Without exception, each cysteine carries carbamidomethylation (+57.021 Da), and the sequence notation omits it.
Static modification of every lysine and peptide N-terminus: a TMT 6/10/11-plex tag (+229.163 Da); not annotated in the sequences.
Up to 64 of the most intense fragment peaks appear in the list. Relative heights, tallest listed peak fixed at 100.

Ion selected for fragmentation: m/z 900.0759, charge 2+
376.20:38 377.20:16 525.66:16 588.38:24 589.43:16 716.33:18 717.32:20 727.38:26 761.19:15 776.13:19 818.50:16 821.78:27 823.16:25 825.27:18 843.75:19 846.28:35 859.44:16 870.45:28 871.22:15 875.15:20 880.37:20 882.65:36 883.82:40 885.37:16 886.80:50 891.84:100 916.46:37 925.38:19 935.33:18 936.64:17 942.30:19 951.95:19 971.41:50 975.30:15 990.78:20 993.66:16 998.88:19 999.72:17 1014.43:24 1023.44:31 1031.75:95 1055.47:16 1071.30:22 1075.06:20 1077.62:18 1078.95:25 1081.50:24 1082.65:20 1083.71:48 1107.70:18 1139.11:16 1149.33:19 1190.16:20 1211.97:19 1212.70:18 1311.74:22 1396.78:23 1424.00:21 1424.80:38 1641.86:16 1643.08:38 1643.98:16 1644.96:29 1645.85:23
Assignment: VRLEILEELVK
ID confidence: 90%
Mods: only the fixed ones | Calculated mass: 1798.1334 Da | Mass error: +2.2 ppm | Backbone bonds with an ion: 5 of 10 | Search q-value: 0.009 | Protein match: Tenascin-X (TNXB, P22105) | Protein positions: 105-115
Fragment assignments: 376.20 y1 | 588.38 y3 | 717.32 y4 | 727.38 b4 | 846.28 y5 | 891.84 p-17(2+) | 936.64 b6-17 | 1424.00 b10

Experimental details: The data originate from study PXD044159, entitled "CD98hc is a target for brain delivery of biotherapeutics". Source organism: Homo sapiens. The protease here was trypsin. Instrument: Orbitrap Fusion (fragmentation by CID). Low-resolution MS/MS; allow 0.5 m/z on fragment masses.